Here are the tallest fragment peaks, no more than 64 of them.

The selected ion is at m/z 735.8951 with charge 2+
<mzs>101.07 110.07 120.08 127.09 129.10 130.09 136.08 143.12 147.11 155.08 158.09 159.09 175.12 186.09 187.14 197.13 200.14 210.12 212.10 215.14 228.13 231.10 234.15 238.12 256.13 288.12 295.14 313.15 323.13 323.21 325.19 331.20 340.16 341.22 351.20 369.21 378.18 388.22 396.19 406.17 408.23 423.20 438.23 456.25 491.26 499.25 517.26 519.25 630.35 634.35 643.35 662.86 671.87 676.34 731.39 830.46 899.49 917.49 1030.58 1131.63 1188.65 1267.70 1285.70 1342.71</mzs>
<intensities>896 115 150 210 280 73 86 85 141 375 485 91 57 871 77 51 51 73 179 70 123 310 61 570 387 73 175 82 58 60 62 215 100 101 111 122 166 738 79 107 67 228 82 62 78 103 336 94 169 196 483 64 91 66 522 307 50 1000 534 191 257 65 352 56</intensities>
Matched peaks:
* 147.11 = y1
* 234.15 = y2
* 331.20 = y3
* 388.22 = y4
* 517.26 = y5
* 630.35 = y6
* 731.39 = y7
* 830.46 = y8
* 917.49 = y9
* 1030.58 = y10
* 1131.63 = y11
* 1188.65 = y12
* 1285.70 = y13
* 643.35 = y13++
* 1342.71 = y14
* 671.87 = y14++
* 186.09 = b2
* 340.16 = b4
* 129.10 = y1-H2O
* 130.09 = y1-NH3
* 499.25 = y5-H2O
* 899.49 = y9-H2O
* 634.35 = y13-H2O++
* 662.86 = y14-H2O++
* 423.20 = b5-H2O
* 101.07 = a1
* 158.09 = a2
* 127.09 = internal-GP-CO
* 155.08 = internal-GP
* 187.14 = internal-TL-CO
* 197.13 = internal-TL-H2O
* 212.10 = internal-GPG
* 215.14 = internal-TL
* 238.12 = internal-PGT-H2O
* 256.13 = internal-PGT
* 313.15 = internal-GPGT
* 369.21 = internal-PGTL
* 456.25 = internal-PGTLS
Candidate: [Carbamidomethyl]-AGPGTLSVTIEGPSK
Conf.: probable
Calculated monoisotopic mass: 1469.7726 Da
Precursor mass error: +2.1 ppm
Share of listed intensity explained: 81%
Backbone bonds with an ion: 14 of 14
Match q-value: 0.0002
From protein: Filamin-B (FLNB, O75369)
Position in protein: 2412-2426
Organism: Homo sapiens
Order not fixed by the main ion series: none

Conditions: The biological material was derived from Homo sapiens. Recorded for this sample: material: skin stratum corneum (tape strip); clinical group: actinic keratosis lesion. The protein sample was treated with trypsin for digestion. Instrument = Q Exactive; fragmentation = HCD.